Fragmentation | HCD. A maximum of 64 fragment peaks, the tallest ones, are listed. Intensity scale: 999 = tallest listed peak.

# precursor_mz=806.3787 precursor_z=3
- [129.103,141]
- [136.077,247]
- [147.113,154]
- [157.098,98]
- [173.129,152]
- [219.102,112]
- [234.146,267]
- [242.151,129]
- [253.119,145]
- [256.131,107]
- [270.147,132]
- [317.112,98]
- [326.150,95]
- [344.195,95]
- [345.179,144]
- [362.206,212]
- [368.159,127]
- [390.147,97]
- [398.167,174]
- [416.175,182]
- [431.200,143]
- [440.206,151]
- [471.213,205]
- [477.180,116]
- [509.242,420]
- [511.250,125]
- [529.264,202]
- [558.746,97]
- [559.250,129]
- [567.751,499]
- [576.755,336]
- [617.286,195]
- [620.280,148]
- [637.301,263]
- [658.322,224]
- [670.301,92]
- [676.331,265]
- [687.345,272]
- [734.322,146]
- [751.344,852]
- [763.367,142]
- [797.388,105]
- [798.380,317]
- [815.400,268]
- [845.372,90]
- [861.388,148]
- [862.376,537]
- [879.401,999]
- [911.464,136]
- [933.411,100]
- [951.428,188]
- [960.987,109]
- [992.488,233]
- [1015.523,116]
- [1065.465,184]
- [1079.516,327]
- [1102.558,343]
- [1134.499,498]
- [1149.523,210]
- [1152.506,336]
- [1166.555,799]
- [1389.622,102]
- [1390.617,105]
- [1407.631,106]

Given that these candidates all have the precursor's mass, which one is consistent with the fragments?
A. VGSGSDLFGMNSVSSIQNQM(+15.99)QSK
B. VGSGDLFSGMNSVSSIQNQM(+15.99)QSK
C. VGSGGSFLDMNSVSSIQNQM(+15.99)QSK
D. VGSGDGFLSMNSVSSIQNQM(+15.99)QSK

B (VGSGDLFSGMNSVSSIQNQM(+15.99)QSK).

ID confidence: secure, 98%
Ions assigned:
mz,ion
147.113,y1
234.146,y2
362.206,y3
509.242,y4
637.301,y5
751.344,y6
879.401,y7
440.206,y7++
992.488,y8
1079.516,y9
1166.555,y10
157.098,b2
416.175,b5
529.264,b6
676.331,b7
763.367,b8
951.428,b10
1065.465,b11
1152.506,b12
344.195,y3-H2O
345.179,y3-NH3
620.280,y5-NH3
687.345,y6-CH4SO
734.322,y6-NH3
815.400,y7-CH4SO
861.388,y7-H2O
862.376,y7-NH3
431.200,y7-H2O++
1015.523,y9-CH4SO
1102.558,y10-CH4SO
1149.523,y10-NH3
398.167,b5-H2O
511.250,b6-H2O
658.322,b7-H2O
933.411,b10-H2O
1134.499,b12-H2O
1407.631,b15-H2O
129.103,a2
242.151,int. IQ
317.112,int. GSGD
390.147,int. NQM(+15.99)